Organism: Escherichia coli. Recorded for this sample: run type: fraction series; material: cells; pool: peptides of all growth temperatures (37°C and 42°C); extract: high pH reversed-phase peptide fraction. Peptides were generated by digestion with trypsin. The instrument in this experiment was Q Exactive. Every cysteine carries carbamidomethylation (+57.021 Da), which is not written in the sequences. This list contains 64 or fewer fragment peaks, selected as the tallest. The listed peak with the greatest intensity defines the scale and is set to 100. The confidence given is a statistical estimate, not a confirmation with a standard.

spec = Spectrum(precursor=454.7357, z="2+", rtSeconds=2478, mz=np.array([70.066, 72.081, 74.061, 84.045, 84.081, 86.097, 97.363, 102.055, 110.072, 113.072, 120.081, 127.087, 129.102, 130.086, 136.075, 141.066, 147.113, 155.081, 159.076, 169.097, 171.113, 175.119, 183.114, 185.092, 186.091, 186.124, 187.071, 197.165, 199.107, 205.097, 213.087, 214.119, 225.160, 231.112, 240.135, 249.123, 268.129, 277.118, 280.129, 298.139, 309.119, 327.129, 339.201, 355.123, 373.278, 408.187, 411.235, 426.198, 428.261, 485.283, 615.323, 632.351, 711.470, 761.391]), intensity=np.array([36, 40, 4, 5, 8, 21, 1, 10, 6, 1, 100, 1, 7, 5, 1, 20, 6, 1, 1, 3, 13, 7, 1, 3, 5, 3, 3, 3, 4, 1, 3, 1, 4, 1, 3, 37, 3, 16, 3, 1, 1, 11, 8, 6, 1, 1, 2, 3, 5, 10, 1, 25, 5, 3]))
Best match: FEFGPGVR
Match confidence: 99%
Alternatives: -
PTMs: none
Monoisotopic mass: 907.4552 Da
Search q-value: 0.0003
Source protein: Uncharacterized protein YdiY (ydiY, P76206)
Residues: 152-159
Precursor neutral mass: 907.457 Da
Order not shown by the fragments: P5-V7
Identified fragments: 70.066 P immonium; 72.081 V immonium; 84.045 E-H2O immonium; 102.055 E immonium; 120.081 F immonium; 127.087 internal-GP-CO; 155.081 internal-GP; 175.119 y1; 205.097 internal-FG; 249.123 a2; 277.118 b2; 411.235 y4-NH3; 428.261 y4; 485.283 y5; 615.323 y6-NH3; 632.351 y6; 761.391 y7